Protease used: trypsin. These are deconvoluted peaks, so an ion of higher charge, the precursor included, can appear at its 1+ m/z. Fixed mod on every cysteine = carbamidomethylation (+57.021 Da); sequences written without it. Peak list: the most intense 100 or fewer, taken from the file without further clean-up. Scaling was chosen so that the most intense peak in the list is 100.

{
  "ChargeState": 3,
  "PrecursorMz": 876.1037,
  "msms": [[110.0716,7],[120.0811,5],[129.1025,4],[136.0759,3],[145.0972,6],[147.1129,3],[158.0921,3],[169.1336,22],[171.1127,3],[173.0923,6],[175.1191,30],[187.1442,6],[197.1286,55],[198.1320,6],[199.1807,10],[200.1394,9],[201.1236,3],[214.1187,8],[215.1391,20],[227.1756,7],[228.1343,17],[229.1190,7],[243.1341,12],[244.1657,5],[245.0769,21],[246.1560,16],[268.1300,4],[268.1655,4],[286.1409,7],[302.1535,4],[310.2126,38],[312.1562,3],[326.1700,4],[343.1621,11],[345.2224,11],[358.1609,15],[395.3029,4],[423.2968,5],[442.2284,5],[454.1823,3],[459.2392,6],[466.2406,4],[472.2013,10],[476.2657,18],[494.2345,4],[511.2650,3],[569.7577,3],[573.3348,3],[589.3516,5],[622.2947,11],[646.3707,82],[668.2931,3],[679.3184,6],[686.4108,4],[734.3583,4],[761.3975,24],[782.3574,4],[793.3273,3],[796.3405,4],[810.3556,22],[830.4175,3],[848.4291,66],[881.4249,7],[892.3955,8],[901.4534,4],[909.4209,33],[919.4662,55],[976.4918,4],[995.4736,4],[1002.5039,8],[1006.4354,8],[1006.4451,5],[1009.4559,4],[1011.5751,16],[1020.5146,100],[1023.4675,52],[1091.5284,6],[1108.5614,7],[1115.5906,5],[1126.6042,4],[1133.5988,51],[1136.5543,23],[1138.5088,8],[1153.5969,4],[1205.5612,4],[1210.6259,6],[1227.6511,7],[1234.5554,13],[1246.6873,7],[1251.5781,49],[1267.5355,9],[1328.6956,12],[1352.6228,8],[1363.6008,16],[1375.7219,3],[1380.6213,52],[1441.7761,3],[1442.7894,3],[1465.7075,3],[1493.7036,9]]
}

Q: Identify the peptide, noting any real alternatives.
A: IENHQGMVNLDEIITASDGIMVAR (0.99)

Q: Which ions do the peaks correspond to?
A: 175.12 y1, 246.16 y2, 345.22 y3, 476.27 y4, 589.35 y5, 646.37 y6, 761.40 y7, 848.43 y8, 919.47 y9, 1020.51 y10, 1133.60 y11, 1246.69 y12, 1375.72 y13, 243.13 b2, 494.23 b4, 622.29 b5, 679.32 b6, 810.36 b7, 909.42 b8, 1023.47 b9, 1136.55 b10, 1251.58 b11, 1380.62 b12, 1493.70 b13, 158.09 y1-NH3, 459.24 y4-NH3, 830.42 y8-H2O, 901.45 y9-H2O, 1002.50 y10-H2O, 1115.59 y11-H2O, 793.33 b7-NH3, 892.40 b8-NH3, 1006.45 b9-NH3, 1234.56 b11-NH3, 1363.60 b12-NH3, 881.42 b16-NH3^2+, 215.14 a2, 466.24 a4, 782.36 a7, 995.47 a9, 1108.56 a10, 1352.62 a12, 1465.71 a13, 145.10 TA-CO internal, 171.11 GI internal, 173.09 TA internal, 199.18 II-CO internal, 200.14 NL-CO internal, 201.12 LD-CO internal, 214.12 VN internal, 227.18 II internal, 228.13 NL internal, 229.12 LD internal, 245.08 DE internal, 286.14 DGI internal, 302.15 GIM internal, 343.16 NLD internal, 358.16 LDE internal, 442.23 VNLD internal, 472.20 NLDE internal, 110.07 imm(H)

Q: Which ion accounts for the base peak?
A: m/z 1020.5146 represents y10, namely the last 10 residues (TASDGIMVAR), charge 1+.

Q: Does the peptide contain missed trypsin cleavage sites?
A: It has none.

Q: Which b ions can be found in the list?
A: b2, b4, b5, b6, b7, b8, b9, b10, b11, b12 and b13.